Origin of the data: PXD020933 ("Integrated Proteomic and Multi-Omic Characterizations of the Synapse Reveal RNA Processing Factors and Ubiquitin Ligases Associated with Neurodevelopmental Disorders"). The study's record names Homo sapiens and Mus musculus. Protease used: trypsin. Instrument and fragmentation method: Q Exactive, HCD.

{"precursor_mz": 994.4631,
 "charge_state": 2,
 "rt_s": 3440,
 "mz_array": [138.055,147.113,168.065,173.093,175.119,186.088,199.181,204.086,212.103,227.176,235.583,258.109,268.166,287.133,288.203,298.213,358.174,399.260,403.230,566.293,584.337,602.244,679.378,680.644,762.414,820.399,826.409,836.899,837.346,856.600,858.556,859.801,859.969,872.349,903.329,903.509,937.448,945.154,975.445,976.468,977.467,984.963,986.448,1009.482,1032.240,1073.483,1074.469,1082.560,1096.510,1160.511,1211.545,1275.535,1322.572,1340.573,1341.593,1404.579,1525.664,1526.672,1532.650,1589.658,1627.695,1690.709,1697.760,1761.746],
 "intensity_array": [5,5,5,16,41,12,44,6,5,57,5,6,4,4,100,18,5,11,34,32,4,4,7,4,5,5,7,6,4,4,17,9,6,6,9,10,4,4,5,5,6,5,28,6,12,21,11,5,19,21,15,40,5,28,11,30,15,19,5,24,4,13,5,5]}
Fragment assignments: 175.119 -> y1, 288.203 -> y2, 403.230 -> y3, 566.293 -> y4, 679.378 -> y5, 826.409 -> y6, 986.448 -> y7, 1073.483 -> y8, 1160.511 -> y9, 1275.535 -> y10, 1404.579 -> y11, 1532.650 -> y12, 1589.658 -> y13, 1690.709 -> y14, 1761.746 -> y15, 227.176 -> b2, 298.213 -> b3, 399.260 -> b4, 584.337 -> b6, 762.414 -> y6-64, 1009.482 -> y8-64, 1096.510 -> y9-64, 1211.545 -> y10-64, 1340.573 -> y11-64, 1525.664 -> y13-64, 837.346 -> y14-17^2, 199.181 -> a2, 173.093 -> int. AT, 186.088 -> int. GQ, 258.109 -> int. QE, 287.133 -> int. TGQ, 358.174 -> int. ATGQ, 1526.672 -> y13-64 13C
ID: LLATGQEDSSC[+57.0215]M[+15.9949]LYDIR
Probability correct: 0.99
Modifications: carbamidomethylation on C11 and oxidation on M12 | Formula: C82H134N22O31S2 | Matched intensity: 78% | Precursor neutral mass: 1986.912 Da | Stretches of unproven order: none